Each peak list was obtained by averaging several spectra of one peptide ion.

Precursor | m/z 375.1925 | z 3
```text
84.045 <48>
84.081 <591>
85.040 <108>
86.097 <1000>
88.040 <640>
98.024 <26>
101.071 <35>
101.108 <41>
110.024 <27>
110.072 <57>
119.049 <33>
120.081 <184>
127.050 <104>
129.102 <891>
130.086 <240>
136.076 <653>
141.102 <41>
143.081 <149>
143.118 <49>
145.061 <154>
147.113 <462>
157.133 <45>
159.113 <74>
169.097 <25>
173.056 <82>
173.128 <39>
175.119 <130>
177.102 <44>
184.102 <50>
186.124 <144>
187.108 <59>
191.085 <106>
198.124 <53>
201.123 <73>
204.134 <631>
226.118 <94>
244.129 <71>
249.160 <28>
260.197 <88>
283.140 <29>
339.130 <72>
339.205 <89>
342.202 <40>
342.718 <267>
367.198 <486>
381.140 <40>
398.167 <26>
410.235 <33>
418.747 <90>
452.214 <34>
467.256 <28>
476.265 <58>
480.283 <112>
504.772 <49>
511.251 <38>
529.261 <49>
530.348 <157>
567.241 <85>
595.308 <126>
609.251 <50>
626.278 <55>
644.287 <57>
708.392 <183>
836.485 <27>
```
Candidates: {"DGN(deam)KLDLYGK": "99%"}
PTMs: deamidation on N3; Elemental formula: C49H78N12O18; Calculated mass: 1122.5557 Da; Share of listed intensity explained: 74%; Bond coverage: 9 of 9; Order not shown by the fragments: none
Fragment assignments: L/I immonium at 86.097, y1-H2O at 129.102, Y immonium at 136.076, a1 at 88.040, y2 at 204.134, K-NH3 immonium at 84.081, y3 at 367.198, y1 at 147.113, y1-NH3 at 130.086, y6 at 708.392, a2 at 145.061, y2-H2O at 186.124, y5 at 595.308, y4 at 480.283, y7 2+ at 418.747, b2 at 173.056, internal-N(deam)K at 244.129, y2-NH3 at 187.108, y8 2+ at 476.265, b6 at 644.287, b6-H2O at 626.278, y3 2+ at 184.102, y9 2+ at 504.772, b5 at 529.261, K immonium at 101.108, internal-LDL at 342.202, b5-H2O at 511.251, y7-NH3 2+ at 410.235, y8-H2O 2+ at 467.256, y7 at 836.485, b4-H2O at 398.167

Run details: The specimen is from Escherichia coli. Ion dissociation was performed by HCD.